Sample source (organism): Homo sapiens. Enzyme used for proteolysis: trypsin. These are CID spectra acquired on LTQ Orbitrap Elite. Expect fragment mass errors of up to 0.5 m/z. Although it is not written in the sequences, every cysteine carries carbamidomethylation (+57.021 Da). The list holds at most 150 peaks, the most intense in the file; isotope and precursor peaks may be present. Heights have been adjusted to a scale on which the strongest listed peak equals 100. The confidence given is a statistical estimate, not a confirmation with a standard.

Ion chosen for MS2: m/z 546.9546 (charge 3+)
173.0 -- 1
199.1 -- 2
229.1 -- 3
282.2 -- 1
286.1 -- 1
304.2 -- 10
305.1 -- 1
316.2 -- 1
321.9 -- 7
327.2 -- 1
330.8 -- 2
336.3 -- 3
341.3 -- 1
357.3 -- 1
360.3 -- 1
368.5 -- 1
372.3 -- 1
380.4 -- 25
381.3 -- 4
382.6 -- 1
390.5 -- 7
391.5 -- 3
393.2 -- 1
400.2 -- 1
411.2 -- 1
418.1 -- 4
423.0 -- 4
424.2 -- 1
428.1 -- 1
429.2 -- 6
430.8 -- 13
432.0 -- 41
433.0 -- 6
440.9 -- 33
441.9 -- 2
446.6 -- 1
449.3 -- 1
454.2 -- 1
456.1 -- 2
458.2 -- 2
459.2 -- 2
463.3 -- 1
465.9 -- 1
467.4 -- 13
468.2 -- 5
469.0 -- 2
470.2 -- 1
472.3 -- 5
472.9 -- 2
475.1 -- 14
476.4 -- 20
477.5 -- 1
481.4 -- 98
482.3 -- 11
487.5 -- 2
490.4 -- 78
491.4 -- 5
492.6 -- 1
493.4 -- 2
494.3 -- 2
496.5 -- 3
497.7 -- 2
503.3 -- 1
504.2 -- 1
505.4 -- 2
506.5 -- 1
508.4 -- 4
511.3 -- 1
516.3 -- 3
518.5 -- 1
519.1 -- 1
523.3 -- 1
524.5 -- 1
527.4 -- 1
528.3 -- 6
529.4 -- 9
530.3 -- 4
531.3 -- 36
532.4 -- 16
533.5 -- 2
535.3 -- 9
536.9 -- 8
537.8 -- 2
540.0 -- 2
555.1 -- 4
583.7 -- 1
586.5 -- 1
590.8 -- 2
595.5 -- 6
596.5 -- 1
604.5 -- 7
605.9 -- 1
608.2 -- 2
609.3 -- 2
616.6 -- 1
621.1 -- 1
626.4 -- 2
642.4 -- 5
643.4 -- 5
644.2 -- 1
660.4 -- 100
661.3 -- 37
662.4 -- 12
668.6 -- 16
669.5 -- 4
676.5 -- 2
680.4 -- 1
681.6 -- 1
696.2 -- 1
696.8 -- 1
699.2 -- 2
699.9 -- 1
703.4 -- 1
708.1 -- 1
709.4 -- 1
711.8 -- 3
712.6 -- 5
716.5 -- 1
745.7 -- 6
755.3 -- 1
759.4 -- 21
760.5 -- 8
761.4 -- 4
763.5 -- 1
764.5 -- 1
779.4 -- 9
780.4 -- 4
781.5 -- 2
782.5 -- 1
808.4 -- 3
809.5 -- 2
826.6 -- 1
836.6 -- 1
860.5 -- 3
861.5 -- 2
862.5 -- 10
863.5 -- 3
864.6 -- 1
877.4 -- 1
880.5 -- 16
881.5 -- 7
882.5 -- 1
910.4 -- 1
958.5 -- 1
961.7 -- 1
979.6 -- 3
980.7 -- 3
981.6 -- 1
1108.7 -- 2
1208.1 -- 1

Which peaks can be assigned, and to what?
304.2 → y(3)
330.8 → y(6) 2+
336.3 → b(3)
380.4 → y(7) 2+
390.5 → b(7) 2+
430.8 → y(8) 2+
432.0 → b(8)-H2O 2+ or y(4)
440.9 → b(8) 2+
476.4 → b(5)-H2O
477.5 → b(5)-H2O isotope
490.4 → b(9) 2+
494.3 → b(5)
531.3 → y(5)
532.4 → y(5) isotope
604.5 → b(11) 2+
642.4 → y(6)-H2O
660.4 → y(6)
661.3 → y(6) isotope
668.6 → b(12) 2+
759.4 → y(7)
760.5 → y(7) isotope
779.4 → b(7)
780.4 → b(7) isotope
860.5 → y(8)
861.5 → y(8) isotope
862.5 → b(8)-H2O
863.5 → b(8)-H2O isotope
880.5 → b(8)
881.5 → b(8) isotope
979.6 → b(9)

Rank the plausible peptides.
VVHASDK[+42.0106]TVEVKPGM
Match confidence: almost certain, 99%

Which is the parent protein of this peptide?
Histone acetyltransferase p300 (EP300, Q09472), residues 1325 to 1339.